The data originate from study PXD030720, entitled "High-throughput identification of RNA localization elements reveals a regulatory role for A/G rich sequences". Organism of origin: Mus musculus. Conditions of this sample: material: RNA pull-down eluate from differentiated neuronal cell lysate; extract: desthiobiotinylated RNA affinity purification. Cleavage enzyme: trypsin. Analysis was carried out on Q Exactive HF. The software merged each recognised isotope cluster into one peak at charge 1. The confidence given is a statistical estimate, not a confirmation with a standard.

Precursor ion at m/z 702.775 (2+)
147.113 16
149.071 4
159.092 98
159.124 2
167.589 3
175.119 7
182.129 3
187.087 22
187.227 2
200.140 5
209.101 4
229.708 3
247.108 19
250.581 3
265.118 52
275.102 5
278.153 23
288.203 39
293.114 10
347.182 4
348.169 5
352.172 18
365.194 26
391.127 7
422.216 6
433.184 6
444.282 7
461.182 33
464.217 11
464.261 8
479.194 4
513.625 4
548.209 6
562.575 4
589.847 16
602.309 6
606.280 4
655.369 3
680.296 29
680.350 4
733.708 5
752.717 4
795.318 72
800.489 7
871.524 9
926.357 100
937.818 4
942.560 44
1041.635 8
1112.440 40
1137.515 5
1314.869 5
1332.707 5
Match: EYWMDSEGEMK
Conf.: 0.99
PTMs: none
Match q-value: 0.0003
Protein match: Activated RNA polymerase II transcriptional coactivator p15 (Sub1, P11031)
Position in protein: 87-97
Measured neutral mass: 1403.535 Da
Order not fixed by the main ion series: E1-Y2, S6-E7, G8-E9
Annotated peaks: 147.11 = y(1) +K | 278.15 = y(2) +M | 464.22 = y(4) +GE | 680.30 = y(6) +SE | 795.32 = y(7) +D | 926.36 = y(8) +M | 1112.44 = y(9) +W | 293.11 = b(2) +EY | 479.19 = b(3) +W | 548.21 = y(9)-NH3²⁺ | 275.10 = b(2)-H2O | 461.18 = b(3)-H2O | 265.12 = a(2) | 159.09 = immonium W